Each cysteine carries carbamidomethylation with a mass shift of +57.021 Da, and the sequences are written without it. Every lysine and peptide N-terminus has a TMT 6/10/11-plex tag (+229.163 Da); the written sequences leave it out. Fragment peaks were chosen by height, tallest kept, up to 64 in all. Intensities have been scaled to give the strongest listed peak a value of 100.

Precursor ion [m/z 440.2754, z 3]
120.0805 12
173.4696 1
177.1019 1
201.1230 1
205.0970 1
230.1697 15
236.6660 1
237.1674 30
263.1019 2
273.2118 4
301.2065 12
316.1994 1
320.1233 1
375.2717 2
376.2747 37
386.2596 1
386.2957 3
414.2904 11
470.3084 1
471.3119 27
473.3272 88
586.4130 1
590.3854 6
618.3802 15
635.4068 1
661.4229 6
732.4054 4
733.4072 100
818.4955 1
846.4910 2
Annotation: {"120.0805": "Imm-F", "177.1019": "internal-GF-CO", "205.0970": "internal-GF", "230.1697": "cleaved tag", "237.1674": "y2 2+", "263.1019": "internal-FD", "273.2118": "a1", "301.2065": "b1", "320.1233": "internal-GFD", "376.2747": "y1", "386.2957": "a2", "414.2904": "b2", "471.3119": "b3", "473.3272": "y2", "586.4130": "y3", "590.3854": "a4", "618.3802": "b4", "733.4072": "b5", "818.4955": "a6", "846.4910": "b6"}
Possible peptides:
1. ALGFDLPK | 99%
Formula: C57[13C]8H105N11[15N]2O15; Intensity explained: 95%; Bond coverage: 7 of 7; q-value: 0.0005; Source protein: Calmodulin (CTHT_0043240, G0SAR7); Residues: 54-61; Species: Chaetomium thermophilum; Order not fixed by the main ion series: none

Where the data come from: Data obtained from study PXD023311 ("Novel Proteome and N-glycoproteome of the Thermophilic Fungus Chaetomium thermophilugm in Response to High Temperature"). Taxon: Thermochaetoides thermophila. The sample: strain: CGMCC 3.17990; material: mycelium; medium: CCM medium; time: 3 days growth; temperature: 30, 50 and 55 °C mixed in one TMT set; fraction: 16. The protease used was trypsin. For these measurements the instrument was Q Exactive Plus and fragmentation was done by HCD.